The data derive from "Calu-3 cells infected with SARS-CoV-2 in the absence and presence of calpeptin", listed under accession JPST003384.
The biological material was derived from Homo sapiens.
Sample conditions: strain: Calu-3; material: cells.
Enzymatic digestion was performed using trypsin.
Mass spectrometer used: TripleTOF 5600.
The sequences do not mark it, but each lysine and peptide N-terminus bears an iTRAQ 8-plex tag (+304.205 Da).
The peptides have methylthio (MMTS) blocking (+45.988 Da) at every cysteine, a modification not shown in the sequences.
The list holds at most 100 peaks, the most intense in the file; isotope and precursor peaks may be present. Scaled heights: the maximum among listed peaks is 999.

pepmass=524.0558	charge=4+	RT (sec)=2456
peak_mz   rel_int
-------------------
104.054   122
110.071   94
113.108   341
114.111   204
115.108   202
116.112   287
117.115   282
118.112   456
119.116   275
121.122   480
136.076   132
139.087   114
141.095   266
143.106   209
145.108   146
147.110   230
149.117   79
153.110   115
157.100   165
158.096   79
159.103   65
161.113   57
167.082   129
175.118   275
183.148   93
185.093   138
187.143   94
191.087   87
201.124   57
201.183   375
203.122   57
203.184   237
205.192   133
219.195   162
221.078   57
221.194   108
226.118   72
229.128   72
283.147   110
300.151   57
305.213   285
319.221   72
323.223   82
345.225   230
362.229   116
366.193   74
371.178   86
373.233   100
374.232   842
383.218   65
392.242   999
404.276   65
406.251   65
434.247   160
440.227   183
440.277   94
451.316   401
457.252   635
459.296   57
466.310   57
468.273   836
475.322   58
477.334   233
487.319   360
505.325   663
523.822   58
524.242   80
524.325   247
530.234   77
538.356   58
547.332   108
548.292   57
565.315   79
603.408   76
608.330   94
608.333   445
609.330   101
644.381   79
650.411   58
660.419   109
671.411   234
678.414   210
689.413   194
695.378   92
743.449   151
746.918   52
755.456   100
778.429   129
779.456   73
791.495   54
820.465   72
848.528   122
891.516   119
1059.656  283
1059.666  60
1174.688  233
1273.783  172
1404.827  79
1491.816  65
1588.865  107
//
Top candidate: SIPSMVDGLKPGQR, 0.99
Chemical formula: C77[13C]14H157N25[15N]2O26S; Monoisotopic mass: 2092.1924 Da; Intensity explained: 43%; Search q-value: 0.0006; Source protein: DNA topoisomerase 2-alpha (TOP2A, P11388); Residues: 714-727; Species: Homo sapiens; Precursor neutral mass: 2092.194 Da
What each peak is: b1 (392.242), b2 (505.325), y4 (457.252), tag reporter (121.122), tag reporter (118.112), b2-H2O (487.319), tag reporter (113.108), tag reporter (116.112), cleaved tag (305.213), y7 (1059.656), tag reporter (117.115), tag reporter (119.116), y1 (175.118), b4-H2O (671.411), y8 (1174.688), a2 (477.334), tag reporter (114.111), tag reporter (115.108), b4 (689.413), y4-NH3 (440.227), Imm-M (104.054), y12 (1588.865), internal GLK (603.408), y4++ (229.128), b5 (820.465), y11 (1491.816)